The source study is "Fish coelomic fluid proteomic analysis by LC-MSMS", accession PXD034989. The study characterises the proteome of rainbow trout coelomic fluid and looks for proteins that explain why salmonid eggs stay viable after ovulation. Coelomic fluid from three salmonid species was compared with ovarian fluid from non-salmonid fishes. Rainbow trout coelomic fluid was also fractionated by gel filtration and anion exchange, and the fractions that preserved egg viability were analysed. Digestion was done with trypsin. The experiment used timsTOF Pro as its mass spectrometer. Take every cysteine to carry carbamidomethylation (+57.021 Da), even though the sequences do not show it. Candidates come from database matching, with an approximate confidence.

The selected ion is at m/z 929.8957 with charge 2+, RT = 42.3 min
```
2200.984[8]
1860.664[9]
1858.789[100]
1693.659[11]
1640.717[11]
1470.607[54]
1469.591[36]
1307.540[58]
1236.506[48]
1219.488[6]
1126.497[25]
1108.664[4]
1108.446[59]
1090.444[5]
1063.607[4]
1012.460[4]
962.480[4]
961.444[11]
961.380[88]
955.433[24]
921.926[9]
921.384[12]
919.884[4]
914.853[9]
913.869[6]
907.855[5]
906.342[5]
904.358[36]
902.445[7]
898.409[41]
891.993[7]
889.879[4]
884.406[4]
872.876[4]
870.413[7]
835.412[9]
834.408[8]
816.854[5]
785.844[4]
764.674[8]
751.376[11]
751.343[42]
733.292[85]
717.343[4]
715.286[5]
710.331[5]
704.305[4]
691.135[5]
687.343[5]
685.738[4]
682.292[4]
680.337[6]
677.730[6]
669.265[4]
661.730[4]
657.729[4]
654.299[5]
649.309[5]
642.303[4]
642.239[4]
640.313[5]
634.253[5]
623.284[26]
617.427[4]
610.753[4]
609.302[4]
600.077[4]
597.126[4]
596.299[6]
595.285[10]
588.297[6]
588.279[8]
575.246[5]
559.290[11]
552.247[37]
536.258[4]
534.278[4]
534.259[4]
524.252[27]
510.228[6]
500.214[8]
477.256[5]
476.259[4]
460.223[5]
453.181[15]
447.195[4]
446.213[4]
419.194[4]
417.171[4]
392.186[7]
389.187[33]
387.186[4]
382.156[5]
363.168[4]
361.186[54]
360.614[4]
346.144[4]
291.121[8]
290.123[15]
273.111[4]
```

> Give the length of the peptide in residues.
It has 17 residues.

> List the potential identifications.
AM(ox)AVYAQFGGNPCDGER
How sure: 99%

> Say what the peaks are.
361.186: y_3, 363.168: int(YAQ), 389.187: b_4, 524.252: a_5, 552.247: b_5, 559.290: b_6-CH4SO, 623.284: b_6, 687.343: b_7-CH4SO, 715.286: y_6-H2O, 733.292: y_6, 751.343: b_7, 834.408: b_8-CH4SO, 870.413: a_8, 898.409: b_8, 904.358: y_8, 921.384: parent-NH3++, 955.433: b_9, 961.380: y_9, 1012.460: b_10, 1090.444: y_10-H2O, 1108.446: y_10, 1126.497: b_11, 1219.488: y_11-NH3, 1236.506: y_11, 1307.540: y_12, 1470.607: y_13, 1640.717: y_15, 1858.789: parent

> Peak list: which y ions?
y3, y6, y8, y9, y10, y11, y12, y13 and y15.

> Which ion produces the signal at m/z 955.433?
At m/z 955.433: b_9, corresponding to the first 9 residues (AMAVYAQFG), charge 1+.

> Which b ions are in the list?
b4, b5, b6, b7, b8, b9, b10 and b11.